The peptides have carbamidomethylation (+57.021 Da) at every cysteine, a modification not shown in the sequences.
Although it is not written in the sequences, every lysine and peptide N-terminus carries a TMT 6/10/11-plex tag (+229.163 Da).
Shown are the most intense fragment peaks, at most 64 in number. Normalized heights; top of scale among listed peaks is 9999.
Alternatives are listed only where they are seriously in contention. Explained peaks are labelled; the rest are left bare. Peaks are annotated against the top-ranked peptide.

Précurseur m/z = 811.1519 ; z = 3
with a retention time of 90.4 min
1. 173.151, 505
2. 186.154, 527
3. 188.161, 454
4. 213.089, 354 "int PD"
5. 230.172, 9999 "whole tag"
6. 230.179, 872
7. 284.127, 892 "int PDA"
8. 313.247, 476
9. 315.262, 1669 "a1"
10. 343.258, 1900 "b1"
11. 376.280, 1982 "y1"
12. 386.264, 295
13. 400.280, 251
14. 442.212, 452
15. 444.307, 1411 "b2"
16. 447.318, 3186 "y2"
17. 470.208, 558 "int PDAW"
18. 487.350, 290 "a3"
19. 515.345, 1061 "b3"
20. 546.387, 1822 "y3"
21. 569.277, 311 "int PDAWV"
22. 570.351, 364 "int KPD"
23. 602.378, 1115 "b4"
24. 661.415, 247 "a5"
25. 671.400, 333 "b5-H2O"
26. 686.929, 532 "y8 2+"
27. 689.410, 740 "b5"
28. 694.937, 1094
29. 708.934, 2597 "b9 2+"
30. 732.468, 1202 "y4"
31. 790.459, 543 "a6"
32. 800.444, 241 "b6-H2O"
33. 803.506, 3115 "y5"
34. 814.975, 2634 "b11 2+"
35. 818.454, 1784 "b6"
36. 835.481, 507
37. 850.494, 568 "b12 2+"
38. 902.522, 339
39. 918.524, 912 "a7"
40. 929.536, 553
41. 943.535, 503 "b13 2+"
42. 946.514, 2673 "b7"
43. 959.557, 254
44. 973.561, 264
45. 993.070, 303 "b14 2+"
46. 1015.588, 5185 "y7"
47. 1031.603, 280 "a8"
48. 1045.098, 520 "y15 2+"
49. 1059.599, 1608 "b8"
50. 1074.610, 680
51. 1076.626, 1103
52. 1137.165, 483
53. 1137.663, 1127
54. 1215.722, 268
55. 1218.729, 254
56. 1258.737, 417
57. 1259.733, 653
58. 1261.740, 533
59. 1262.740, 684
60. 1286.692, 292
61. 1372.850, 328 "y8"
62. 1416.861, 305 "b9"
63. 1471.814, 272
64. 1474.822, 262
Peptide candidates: {"ITASSEQLKPDAWVAK": "near certain"}
Mods: only the fixed ones
Elemental formula: C102[13C]12H186N23[15N]3O31
Calculated monoisotopic mass: 2430.4091 Da
Backbone bonds with an ion: 14 of 15
Protein: Rhodanese domain protein (Dhaf_1513, B8FP40)
Position in protein: 181-196
Organism: Desulfitobacterium hafniense
Order not shown by the fragments: P10-D11

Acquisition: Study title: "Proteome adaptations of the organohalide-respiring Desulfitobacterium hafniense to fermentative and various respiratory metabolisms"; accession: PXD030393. Source species: Desulfitobacterium hafniense DCB-2. Recorded for this sample: strain: DCB-2; material: cells; extract: OFF-Gel peptide fraction; fraction: 06. For digestion, trypsin was used. The peptide ions were fragmented by HCD; the mass spectrometer was Orbitrap Fusion Lumos.